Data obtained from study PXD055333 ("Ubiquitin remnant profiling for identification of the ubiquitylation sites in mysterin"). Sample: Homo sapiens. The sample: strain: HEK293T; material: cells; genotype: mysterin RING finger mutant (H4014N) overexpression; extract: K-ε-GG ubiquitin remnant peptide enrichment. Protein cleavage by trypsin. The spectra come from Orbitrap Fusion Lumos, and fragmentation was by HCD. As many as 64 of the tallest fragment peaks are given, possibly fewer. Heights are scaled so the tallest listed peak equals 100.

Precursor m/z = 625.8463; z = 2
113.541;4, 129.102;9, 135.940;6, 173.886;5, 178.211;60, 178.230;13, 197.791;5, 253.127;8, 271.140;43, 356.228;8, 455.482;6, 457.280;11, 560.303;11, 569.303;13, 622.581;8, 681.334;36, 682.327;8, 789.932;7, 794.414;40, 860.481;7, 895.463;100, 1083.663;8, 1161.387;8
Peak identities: 895.463 y9, 794.414 y8, 681.334 y7, 569.303 y10 2+, 560.303 y10-H2O 2+, 457.280 b3, 356.228 b2, 253.127 y5-H2O 2+
Best match: IK(gg)TLGTGSFGR [0.90]
Modified residues: a diglycine remnant of ubiquitin on K2 | Formula: C54H91N17O17 | Precursor error: +0.1 ppm | Explained intensity: 53% | Backbone bonds with an ion: 4 of 10 | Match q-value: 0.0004 | From protein: cAMP-dependent protein kinase catalytic subunit alpha (PRKACA, P17612) | Location: 47-57 | Neutral mass: 1249.678 Da | Order taken from the database: G5-R11